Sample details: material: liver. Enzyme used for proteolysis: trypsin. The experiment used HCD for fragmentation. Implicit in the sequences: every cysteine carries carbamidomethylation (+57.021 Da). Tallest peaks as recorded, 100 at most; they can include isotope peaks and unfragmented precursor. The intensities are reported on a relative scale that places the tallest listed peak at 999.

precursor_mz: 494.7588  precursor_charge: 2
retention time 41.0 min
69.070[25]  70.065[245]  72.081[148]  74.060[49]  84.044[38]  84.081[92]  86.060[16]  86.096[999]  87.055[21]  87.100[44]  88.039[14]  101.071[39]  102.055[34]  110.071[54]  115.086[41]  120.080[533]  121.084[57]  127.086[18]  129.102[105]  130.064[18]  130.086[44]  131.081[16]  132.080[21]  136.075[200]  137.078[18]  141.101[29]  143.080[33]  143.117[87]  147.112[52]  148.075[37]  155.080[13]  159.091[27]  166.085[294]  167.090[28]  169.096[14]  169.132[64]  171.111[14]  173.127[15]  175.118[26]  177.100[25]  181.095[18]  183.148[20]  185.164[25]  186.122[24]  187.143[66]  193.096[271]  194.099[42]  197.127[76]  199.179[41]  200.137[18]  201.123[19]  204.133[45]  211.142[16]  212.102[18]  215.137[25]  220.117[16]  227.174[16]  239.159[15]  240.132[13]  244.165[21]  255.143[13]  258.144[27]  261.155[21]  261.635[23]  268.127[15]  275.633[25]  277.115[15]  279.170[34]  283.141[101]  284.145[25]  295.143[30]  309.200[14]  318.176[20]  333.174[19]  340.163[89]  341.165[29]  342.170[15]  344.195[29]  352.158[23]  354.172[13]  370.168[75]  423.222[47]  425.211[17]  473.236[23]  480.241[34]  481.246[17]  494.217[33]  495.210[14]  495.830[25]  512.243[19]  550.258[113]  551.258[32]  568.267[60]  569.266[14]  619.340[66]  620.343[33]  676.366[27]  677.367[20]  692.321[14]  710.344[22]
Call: AAPGGASPTIF (0.70)
Neutral mass: 987.503 Da
Ion assignments: y1 +F 166.09 | y2 +I 279.17 | b2 +AA 143.08 | b3 +P 240.13 | b5 +GG 354.17 | b6 +A 425.21 | b7 +S 512.24 | b9 +PT 710.34 | y1-H2O 148.08 | a2 115.09 | internal PG-CO 127.09 | internal AP-CO 141.10 | internal PG 155.08 | internal AP 169.10 | internal TI-CO 187.14 | internal TI-H2O 197.13 | internal PGG 212.10 | internal TI 215.14 | internal APGG 283.14 | internal PGGAS 370.17 | imm(P) 70.07 | imm(T) 74.06 | imm(L/I) 86.10 | imm(F) 120.08 | imm(L/I) iso1 87.10 | imm(F) iso1 121.08 | y1 iso1 167.09 | internal APGG iso1 284.15